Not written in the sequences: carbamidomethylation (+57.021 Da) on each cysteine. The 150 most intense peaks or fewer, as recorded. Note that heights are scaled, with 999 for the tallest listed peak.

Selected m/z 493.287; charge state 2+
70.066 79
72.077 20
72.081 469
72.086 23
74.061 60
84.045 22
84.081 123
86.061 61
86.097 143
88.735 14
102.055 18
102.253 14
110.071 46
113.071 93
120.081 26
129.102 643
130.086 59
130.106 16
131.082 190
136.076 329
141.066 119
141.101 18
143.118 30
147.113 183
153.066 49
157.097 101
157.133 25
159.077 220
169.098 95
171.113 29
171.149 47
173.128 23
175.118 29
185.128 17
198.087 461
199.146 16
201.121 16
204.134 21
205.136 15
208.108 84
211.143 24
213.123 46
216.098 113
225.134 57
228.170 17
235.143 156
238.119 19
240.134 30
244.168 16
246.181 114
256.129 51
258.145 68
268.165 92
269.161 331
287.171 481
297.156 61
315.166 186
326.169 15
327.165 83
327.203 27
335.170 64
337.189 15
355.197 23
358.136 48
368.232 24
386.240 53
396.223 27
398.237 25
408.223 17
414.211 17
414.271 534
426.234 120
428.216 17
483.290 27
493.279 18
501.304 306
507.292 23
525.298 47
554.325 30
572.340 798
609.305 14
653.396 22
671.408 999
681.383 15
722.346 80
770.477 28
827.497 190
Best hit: GTGVVASPAVK [confident]
Mods: none | Formula: C43H76N12O14 | Theoretical neutral mass: 984.5604 Da | Share of listed intensity explained: 76% | Cleavages seen: 8 of 10 | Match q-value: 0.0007 | From protein: Small ribosomal subunit protein uS5 (BJF96_g712, A0A2J8FMG1) | Position in protein: 183-193 | Taxon: Verticillium dahliae | Precursor neutral mass: 984.559 Da | Order not fixed by the main ion series: G1-T2, P8-A9
Identified fragments: 70.066 immonium P | 72.081 immonium V | 74.061 immonium T | 84.081 immonium K-NH3 | 129.102 y1-H2O | 130.086 y1-NH3 | 130.106 y1-H2O M+1 | 131.082 a2 | 141.066 b2-H2O | 141.101 int. PA-CO | 143.118 int. VA-CO | 147.113 y1 | 157.097 int. GV | 159.077 b2 | 169.098 int. PA | 171.113 int. VA | 171.149 int. VV-CO | 198.087 b3-H2O | 199.146 int. VV | 216.098 b3 | 228.170 y2-H2O | 238.119 int. ASP-H2O | 240.134 int. TGV-H2O | 246.181 y2 | 256.129 int. ASP | 258.145 int. TGV | 268.165 int. PAV | 287.171 a4 | 297.156 b4-H2O | 315.166 b4 | 327.165 int. ASPA | 327.203 y7-H2O(2+) | 355.197 int. VASP | 396.223 b5-H2O | 414.271 y4 | 483.290 y5-H2O | 501.304 y5 | 554.325 y6-H2O | 572.340 y6 | 653.396 y7-H2O | 671.408 y7 | 770.477 y8 | 827.497 y9

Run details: Species: Verticillium dahliae JR2. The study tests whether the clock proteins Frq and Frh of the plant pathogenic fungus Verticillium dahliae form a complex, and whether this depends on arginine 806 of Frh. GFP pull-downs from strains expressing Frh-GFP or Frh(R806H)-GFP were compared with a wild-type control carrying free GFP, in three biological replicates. Sample details: strain: JR2; material: mycelium; medium: simulated xylem medium; time: 2 days; extract: GFP pull-down eluate. enzyme=trypsin. Measured on Q Exactive HF. Fragment peaks have been charge-reduced to 1+ wherever their charge could be determined.